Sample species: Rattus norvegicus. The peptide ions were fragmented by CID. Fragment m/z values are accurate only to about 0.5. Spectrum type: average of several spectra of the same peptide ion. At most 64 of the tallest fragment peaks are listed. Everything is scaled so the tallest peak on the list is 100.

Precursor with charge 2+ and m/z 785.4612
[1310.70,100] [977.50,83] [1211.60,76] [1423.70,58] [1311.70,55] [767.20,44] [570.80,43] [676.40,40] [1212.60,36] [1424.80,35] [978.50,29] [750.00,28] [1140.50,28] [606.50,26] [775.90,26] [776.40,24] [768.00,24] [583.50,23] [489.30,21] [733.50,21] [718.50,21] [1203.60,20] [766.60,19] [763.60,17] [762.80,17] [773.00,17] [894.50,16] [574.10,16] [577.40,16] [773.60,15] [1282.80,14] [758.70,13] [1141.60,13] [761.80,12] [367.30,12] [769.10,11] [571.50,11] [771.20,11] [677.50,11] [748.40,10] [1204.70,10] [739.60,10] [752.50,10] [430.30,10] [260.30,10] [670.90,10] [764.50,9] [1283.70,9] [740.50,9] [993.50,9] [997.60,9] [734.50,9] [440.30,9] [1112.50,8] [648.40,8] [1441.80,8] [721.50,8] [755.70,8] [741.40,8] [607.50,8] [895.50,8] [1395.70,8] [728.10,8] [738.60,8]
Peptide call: Q(-17.03)VRPIVGPFYAVLK - confident
Modified residues: cyclisation to pyroglutamate on Q1
Molecular formula: C77H120N18O17
Monoisotopic mass: 1568.9079 Da
Bond coverage: 9 of 13
Residues whose order the peaks leave open: Q1-R3, P4-I5, P8-F9
Interpreted peaks: 367.30 b3 or b7(2+), 430.30 y4, 570.80 b10(2+), 577.40 b5, 606.50 b11(2+), 648.40 a6, 676.40 b6, 677.50 b6 M+1, 733.50 b7, 734.50 b7 M+1, 776.40 precursor-H2O(2+), 894.50 y8, 895.50 y8 M+1, 977.50 b9, 978.50 b9 M+1, 993.50 y9, 1140.50 b10, 1141.60 b10 M+1, 1203.60 y11, 1204.70 y11 M+1, 1211.60 b11, 1212.60 b11 M+1, 1310.70 b12, 1311.70 b12 M+1, 1395.70 a13, 1423.70 b13, 1424.80 b13 M+1, 1441.80 y13-NH3